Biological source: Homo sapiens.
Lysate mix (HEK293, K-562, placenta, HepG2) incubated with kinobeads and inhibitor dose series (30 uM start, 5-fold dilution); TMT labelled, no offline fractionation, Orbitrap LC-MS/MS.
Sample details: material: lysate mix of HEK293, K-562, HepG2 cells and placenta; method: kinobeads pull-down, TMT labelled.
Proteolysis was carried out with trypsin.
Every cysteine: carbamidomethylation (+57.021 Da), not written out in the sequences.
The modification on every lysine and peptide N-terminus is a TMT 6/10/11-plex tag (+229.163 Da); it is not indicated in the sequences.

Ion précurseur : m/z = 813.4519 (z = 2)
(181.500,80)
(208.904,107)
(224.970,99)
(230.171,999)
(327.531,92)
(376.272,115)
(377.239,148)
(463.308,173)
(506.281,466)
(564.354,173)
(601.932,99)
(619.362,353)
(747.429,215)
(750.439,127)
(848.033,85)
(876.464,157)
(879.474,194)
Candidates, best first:
1. FEIQEWTSK: very strong, 99%
Calculated mass: 1624.8867 Da | Intensity explained: 85% | Backbone bonds with an ion: 8 of 8 | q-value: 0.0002 | Taxon: Homo sapiens | Stretches of unproven order: none
Peak annotations: y1+ = 376.272 | y2+ = 463.308 | y3+ = 564.354 | y4+ = 750.439 | y5+ = 879.474 | b1+ = 377.239 | b2+ = 506.281 | b3+ = 619.362 | b4+ = 747.429 | b5+ = 876.464 | cleaved tag = 230.171